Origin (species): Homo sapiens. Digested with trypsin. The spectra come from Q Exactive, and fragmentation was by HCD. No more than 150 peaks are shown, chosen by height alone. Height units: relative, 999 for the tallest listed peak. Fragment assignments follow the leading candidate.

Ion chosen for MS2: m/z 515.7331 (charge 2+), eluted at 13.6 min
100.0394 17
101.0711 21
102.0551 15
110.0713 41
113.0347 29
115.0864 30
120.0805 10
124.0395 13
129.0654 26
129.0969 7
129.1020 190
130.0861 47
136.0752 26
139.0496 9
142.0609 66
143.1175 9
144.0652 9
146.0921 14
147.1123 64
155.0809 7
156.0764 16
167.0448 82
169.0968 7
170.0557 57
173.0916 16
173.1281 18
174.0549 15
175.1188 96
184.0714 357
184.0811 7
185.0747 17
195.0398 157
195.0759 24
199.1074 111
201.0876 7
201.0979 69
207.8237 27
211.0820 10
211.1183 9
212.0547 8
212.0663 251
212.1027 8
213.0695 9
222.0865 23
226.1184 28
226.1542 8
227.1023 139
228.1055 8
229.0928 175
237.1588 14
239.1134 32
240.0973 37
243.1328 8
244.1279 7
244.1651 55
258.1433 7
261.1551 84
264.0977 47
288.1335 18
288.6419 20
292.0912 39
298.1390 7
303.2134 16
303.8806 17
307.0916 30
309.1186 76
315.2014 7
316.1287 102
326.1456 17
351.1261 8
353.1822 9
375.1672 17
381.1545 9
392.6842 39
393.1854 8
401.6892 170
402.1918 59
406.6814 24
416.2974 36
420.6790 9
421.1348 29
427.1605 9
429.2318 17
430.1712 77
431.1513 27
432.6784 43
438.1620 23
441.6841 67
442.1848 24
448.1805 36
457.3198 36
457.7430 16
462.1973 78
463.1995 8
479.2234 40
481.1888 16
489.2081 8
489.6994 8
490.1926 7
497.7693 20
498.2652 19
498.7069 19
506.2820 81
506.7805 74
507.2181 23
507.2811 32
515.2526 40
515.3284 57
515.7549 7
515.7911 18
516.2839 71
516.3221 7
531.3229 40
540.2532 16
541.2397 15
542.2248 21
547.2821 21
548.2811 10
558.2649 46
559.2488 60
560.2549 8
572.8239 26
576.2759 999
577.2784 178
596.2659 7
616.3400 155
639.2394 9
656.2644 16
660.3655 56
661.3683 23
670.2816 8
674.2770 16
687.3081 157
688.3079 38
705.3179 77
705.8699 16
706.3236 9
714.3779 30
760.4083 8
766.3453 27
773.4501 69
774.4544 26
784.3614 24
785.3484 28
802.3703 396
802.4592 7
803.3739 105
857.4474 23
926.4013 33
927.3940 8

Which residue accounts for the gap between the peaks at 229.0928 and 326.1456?
The separation is 97.0528, consistent with proline (P) at residue mass 97.0528.

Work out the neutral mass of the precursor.
1029.452 Da = 2 × (m/z − 1.00728).

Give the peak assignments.
147.1123 y1 | 261.1551 y2 | 479.2234 y3 | 576.2759 y4 | 288.6419 y4 2+ | 705.3179 y5 | 802.3703 y6 | 401.6892 y6 2+ | 229.0928 b2 | 326.1456 b3 | 129.1020 y1-H2O | 130.0861 y1-NH3 | 244.1279 y2-NH3 | 462.1973 y3-NH3 | 558.2649 y4-H2O | 559.2488 y4-NH3 | 687.3081 y5-H2O | 784.3614 y6-H2O | 785.3484 y6-NH3 | 392.6842 y6-H2O 2+ | 211.0820 b2-H2O | 212.0663 b2-NH3 | 309.1186 b3-NH3 | 438.1620 b4-NH3 | 201.0979 a2 | 507.2181 parent-NH3 2+ | 199.1074 int(PE-CO) | 212.1027 int(NP) | 227.1023 int(PE) | 288.1335 int(PW(diox)-CO) | 316.1287 int(PW(diox)) | 430.1712 int(PW(diox)N) | 542.2248 int(PEPW(diox)) | 656.2644 int(PEPW(diox)N) | 102.0551 imm(E) | 213.0695 b2-NH3 13C | 228.1055 int(PE) 13C | 393.1854 y6-H2O 2+ 13C | 402.1918 y6 2+ 13C | 463.1995 y3-NH3 13C | 560.2549 y4-NH3 13C | 577.2784 y4 13C | 688.3079 y5-H2O 13C | 706.3236 y5 13C | 803.3739 y6 13C

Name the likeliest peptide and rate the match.
NNPEPW(diox)NK, probability 90%

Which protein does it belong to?
Cytochrome c oxidase subunit NDUFA4 (NDUFA4, O00483), residues 48 to 55.